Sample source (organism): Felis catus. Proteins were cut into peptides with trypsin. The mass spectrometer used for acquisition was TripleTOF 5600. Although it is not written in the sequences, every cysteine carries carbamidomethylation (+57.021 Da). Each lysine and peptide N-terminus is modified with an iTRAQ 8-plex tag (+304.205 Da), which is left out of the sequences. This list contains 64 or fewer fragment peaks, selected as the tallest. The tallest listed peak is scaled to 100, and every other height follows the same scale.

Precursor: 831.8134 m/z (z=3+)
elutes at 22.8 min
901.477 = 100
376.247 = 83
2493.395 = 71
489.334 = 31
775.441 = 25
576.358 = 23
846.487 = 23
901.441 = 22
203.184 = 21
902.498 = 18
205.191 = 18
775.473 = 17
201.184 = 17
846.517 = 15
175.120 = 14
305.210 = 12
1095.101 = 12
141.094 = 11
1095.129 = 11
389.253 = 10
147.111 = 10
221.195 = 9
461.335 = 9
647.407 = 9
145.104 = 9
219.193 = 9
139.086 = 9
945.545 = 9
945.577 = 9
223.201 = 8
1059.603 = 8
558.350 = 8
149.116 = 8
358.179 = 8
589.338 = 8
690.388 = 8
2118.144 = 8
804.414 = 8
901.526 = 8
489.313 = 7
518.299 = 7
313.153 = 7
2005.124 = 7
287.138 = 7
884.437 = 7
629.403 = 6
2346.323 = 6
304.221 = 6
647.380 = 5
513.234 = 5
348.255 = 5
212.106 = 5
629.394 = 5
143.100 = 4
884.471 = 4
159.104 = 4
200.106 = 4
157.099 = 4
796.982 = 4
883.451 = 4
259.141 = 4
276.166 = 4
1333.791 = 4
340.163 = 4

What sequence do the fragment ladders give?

Precursor record: m/z 831.8134 | charge 3+ | neutral mass 2492.418 Da.

y ladder as read from the C-terminus, with water plus a proton (19.018) as the base:
y1 175.120: +156.102 = R
y2 276.166: +101.046 = T
y3 389.253: +113.087 = L/I
y4 518.299: +129.046 = E
y5 589.338: +71.039 = A
y6 690.388: +101.050 = T
y7 804.414: +114.026 = N
y8 901.477: +97.063 = P
y9 1333.791: +432.314 = K(+304.21)
y 2005.124: +671.333 = an unresolved gap
Gap from the last y ion to MH+: 488.30 = a mass that would fit P + S, after taking off the terminal +304.21

Reading from the N-terminal end, the b series starts at a proton (1.007):
b1 376.247: +375.240 = A with the terminal +304.21
b2 489.334: +113.087 = L/I
b3 576.358: +87.024 = S
b4 647.407: +71.049 = A
b5 775.473: +128.066 = Q
b7 945.577: +170.104 = a mass that would fit A + V, or G + L/I
b8 1059.603: +114.026 = N

The complement of y 1333.791 lies 101.04 from b 1059.603: T

The steps fix ALSAQ[170.104 Da]NTKPNTAELTR, where a mass stands for residues that they leave open. I and L are not distinguished.

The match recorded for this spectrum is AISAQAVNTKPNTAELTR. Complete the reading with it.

AV accounts for the 170.104 gap (calc. 170.106).
Its calculated mass is 2492.417 Da, and the precursor gives 2492.418.

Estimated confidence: 99%
Ions assigned:
175.12 → y1
200.11 → int(AQ)
212.11 → int(PN)
259.14 → y2-NH3
276.17 → y2
287.14 → int(SAQ)
313.15 → int(PNT)
348.26 → a1
376.25 → b1
389.25 → y3
461.34 → a2
489.33 → b2
513.23 → int(PNTAE)
518.30 → y4
558.35 → b3-H2O
576.36 → b3
589.34 → y5
629.39 → b4-H2O
647.41 → b4
690.39 → y6
775.47 → b5
796.98 → b10++
804.41 → y7
846.49 → b6
883.45 → y8-H2O
884.44 → y8-NH3
901.48 → y8
945.58 → b7
1059.60 → b8
1333.79 → y9
2005.12 → y16
2118.14 → y17